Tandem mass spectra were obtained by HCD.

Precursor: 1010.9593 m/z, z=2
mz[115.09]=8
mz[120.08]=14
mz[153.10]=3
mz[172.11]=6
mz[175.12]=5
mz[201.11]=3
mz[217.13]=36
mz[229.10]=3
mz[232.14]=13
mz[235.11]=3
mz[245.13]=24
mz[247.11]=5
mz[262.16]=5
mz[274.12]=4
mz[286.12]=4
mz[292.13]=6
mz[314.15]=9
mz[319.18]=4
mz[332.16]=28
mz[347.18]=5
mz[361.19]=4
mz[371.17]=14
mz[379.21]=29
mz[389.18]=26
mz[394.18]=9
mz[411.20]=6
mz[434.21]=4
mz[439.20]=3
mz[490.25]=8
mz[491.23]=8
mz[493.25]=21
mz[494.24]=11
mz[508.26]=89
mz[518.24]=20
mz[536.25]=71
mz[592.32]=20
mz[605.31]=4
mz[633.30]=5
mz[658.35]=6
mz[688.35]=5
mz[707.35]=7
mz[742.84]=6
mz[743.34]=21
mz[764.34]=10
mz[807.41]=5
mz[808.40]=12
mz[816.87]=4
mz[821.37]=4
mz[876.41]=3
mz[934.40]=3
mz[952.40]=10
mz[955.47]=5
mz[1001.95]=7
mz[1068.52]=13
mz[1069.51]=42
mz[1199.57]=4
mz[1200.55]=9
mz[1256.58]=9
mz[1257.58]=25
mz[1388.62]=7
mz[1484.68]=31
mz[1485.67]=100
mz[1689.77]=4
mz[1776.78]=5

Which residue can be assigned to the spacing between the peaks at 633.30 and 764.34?
A residue mass of 131.04, that of methionine (M), matches the observed gap of 131.04.

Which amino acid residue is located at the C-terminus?
R, that is, arginine.

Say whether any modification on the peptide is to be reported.
Yes, the following: deamidation on N14.

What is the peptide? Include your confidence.
  PFSGFPMGMGGFTN(+0.98)VNFGR	high

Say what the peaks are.
y14: 1485.67
a5: 508.26
b5: 536.25
y10: 1069.51
a2: 217.13
y3: 379.21
b3: 332.16
b4: 389.18
y12: 1257.58
b2: 245.13
y14²⁺: 743.34
y4: 493.25
y5: 592.32
b5-H2O: 518.24
immonium F: 120.08
b4-H2O: 371.17
y2: 232.14
y7: 808.40
b9: 952.40
b7: 764.34
b3-H2O: 314.15
y11: 1200.55
precursor-H2O²⁺: 1001.95
y6: 707.35
y13: 1388.62
internal FSG: 292.13
y8: 955.47
y1: 175.12
b6: 633.30
y17: 1776.78
internal PMG: 286.12
y15²⁺: 816.87
b8: 821.37
y16: 1689.77
internal FSG-H2O: 274.12
a4: 361.19
a6: 605.31
internal FSGF: 439.20
internal PM: 229.10
b9-H2O: 934.40
internal FS: 235.11
internal PM-CO: 201.11

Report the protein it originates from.
DnaJ homolog subfamily B member 1 (DNAJB1, P25685), residues 130 to 148.